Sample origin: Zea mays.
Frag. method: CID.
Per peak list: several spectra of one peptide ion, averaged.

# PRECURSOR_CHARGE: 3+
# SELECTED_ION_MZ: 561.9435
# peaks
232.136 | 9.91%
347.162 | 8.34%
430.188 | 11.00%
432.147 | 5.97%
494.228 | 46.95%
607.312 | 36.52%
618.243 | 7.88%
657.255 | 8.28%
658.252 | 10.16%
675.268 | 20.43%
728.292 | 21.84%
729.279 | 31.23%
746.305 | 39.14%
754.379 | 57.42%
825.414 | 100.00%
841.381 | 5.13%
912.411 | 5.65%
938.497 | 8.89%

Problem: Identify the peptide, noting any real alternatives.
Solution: QSVDMNAIAFLFDGR (almost certain, 99%)

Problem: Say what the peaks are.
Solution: 825.414 is y7 | 754.379 is y6 | 494.228 is y4 | 746.305 is b7 | 607.312 is y5 | 729.279 is b7-NH3 | 728.292 is b7-H2O | 675.268 is b6 | 430.188 is b4 | 232.136 is y2 | 938.497 is y8 | 347.162 is y3 | 657.255 is b6-H2O | 432.147 is internal DMNA | 912.411 is b9-H2O | 841.381 is b8-H2O

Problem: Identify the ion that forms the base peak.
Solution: The peak at m/z 825.414 is the ion y7, which here means the last 7 residues (AFLFDGR), charge 1+.

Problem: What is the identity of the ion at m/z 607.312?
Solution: m/z 607.312, ion y5, the last 5 residues (LFDGR), charge 1+.